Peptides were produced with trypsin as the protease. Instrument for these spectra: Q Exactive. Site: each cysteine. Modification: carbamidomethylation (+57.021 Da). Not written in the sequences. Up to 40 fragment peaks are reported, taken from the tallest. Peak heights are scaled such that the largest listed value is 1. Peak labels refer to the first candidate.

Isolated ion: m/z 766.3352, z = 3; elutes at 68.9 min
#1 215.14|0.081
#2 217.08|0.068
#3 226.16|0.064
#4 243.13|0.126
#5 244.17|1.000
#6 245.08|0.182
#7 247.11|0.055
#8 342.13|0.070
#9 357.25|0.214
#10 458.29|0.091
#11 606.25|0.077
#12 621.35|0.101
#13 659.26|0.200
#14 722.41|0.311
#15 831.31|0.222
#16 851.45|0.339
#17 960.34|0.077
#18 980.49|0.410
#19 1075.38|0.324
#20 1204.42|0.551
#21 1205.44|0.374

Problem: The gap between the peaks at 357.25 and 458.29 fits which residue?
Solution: A residue mass of 101.05, that of threonine (T), matches the observed gap of 101.04.

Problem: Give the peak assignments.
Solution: 244.17 y2 +PK, 357.25 y3 +L, 458.29 y4 +T, 621.35 y5 +Y, 722.41 y6 +T, 851.45 y7 +E, 980.49 y8 +E, 659.26 b7, 831.31 b9 +GD, 960.34 b10 +E, 1075.38 b11 +D, 1204.42 b12 +E, 226.16 y2-H2O, 215.14 int(TL), 217.08 int(ED-CO), 243.13 int(EL), 245.08 int(ED)

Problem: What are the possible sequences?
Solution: KDGGGEDGDEDELEETYTLPK - 99%